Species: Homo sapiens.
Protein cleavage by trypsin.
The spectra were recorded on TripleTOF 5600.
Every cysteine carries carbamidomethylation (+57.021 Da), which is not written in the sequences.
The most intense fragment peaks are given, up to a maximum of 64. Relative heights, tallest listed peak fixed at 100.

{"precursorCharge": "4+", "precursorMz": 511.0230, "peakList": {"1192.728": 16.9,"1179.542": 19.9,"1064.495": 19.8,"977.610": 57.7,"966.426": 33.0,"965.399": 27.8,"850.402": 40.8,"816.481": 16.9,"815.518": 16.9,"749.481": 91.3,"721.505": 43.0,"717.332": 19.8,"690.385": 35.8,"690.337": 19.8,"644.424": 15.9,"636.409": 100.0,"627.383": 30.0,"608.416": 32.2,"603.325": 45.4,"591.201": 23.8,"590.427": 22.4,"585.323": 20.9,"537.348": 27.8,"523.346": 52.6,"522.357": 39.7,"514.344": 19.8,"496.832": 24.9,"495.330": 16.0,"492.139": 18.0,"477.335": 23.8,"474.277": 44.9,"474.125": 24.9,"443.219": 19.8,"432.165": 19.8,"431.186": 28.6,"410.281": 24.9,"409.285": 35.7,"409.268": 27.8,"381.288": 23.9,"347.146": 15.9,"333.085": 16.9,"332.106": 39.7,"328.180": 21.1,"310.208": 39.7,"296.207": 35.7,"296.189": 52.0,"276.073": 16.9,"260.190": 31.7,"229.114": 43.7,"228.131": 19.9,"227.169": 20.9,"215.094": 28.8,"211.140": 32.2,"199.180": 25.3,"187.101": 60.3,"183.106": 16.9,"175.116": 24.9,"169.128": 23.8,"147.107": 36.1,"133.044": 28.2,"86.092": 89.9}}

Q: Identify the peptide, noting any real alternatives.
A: LPVVIGGLLDVDCSEDVIK, 99%

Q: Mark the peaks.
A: 133.044 -> imm(C(cam)); 310.208 -> b3; 381.288 -> a4; 409.285 -> b4; 492.139 -> int(DCSE); 522.357 -> b5; 585.323 -> y5-H2O; 603.325 -> y5; 608.416 -> a7; 636.409 -> b7; 749.481 -> b8; 850.402 -> y7; 977.610 -> b10; 1064.495 -> y9; 1179.542 -> y10

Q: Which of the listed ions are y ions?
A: y5, y7, y9 and y10.

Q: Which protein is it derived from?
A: Clathrin heavy chain 1 (CLTC, Q00610), residues 812 to 830.

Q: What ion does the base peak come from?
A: The peak at m/z 636.409 comes from b7, that is, the first 7 residues (LPVVIGG), charge 1+.